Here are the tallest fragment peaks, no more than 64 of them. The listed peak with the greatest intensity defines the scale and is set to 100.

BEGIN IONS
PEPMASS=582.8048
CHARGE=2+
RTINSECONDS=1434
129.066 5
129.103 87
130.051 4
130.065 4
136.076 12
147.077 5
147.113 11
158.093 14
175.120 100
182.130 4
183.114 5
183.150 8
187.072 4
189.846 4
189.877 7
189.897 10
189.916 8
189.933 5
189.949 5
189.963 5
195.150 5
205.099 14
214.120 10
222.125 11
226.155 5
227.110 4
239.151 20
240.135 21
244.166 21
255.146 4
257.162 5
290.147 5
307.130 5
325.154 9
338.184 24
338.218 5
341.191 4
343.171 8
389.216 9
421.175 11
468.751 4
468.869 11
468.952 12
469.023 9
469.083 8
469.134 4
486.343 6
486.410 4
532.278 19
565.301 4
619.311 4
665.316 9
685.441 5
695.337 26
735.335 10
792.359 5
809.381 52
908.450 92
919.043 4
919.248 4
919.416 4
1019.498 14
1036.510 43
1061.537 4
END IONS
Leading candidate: KQVNYE[+14.0157]VDR (high, 90%)
Mods: methylation on E6; Chemical formula: C50H81N15O17; Calculated mass: 1163.5935 Da; Bond coverage: 8 of 8; From protein: Acetyl-CoA carboxylase 1 (ACACA, Q13085); Precursor neutral mass: 1163.595 Da
Matched peaks:
- 175.120: y1
- 290.147: y2
- 389.216: y3
- 532.278: y4
- 695.337: y5
- 809.381: y6
- 908.450: y7
- 1036.510: y8
- 257.162: b2
- 158.093: y1-NH3
- 792.359: y6-NH3
- 239.151: b2-H2O
- 240.135: b2-NH3
- 338.218: b3-H2O
- 214.120: internal VN
- 307.130: internal YE[+14.0157]
- 421.175: internal NYE[+14.0157]
- 136.076: imm Y

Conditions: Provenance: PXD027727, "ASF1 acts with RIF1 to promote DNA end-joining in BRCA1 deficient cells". The sample material stems from Homo sapiens. Conditions of this sample: strain: HEK293T; material: cells; genotype: SFB tag knock-in at endogenous RIF1 N-terminus; treatment: bait: SFB-RIF1; extract: soluble fraction, tandem affinity purification. Enzymatic digestion was performed using trypsin. Fragmentation was carried out by HCD, with Q Exactive HF as the instrument.